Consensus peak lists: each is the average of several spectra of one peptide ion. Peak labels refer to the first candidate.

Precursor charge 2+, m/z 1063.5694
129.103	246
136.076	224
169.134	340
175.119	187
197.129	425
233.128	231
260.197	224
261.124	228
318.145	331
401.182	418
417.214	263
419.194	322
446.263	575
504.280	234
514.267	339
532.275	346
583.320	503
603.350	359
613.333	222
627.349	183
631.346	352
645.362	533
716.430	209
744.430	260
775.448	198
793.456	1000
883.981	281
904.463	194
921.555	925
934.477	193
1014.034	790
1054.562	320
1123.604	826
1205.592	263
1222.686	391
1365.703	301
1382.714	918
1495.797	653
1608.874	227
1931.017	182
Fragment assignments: y1-H2O (129.103); Imm-Y (136.076); a2 (169.134); b2 (197.129); internal PY-CO (233.128); y2 (260.197); internal PY (261.124); internal PYG (318.145); b4 (417.214); internal PYGT (419.194); y4 (446.263); internal PYGTL (532.275); y5 (583.320); a6 (603.350); b6-H2O (613.333); b6 (631.346); internal PYGTLL (645.362); a7 (716.430); b7 (744.430); y7-H2O (775.448); y7 (793.456); y16^2 (883.981); b8 (904.463); y8 (921.555); y18^2 (1014.034); parent-H2O^2 (1054.562); y10 (1123.604); b11 (1205.592); y11 (1222.686); y12-NH3 (1365.703); y12 (1382.714); y13 (1495.797); y14 (1608.874)
Leading candidate: VPYGTLLC[+57.0215]VSDKPLHGEIK
P(correct): 99%
Mods: carbamidomethylation on C8
Elemental formula: C96H156N24O28S
Calculated mass: 2125.1242 Da
Matched intensity: 89%
Protein match: AMP nucleosidase (amn, P0AE12)
Order not fixed by the main ion series: S10-D11, P13-L14, G16-E17, I18-K19

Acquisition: Derived from Escherichia coli. Fragmentation used: HCD.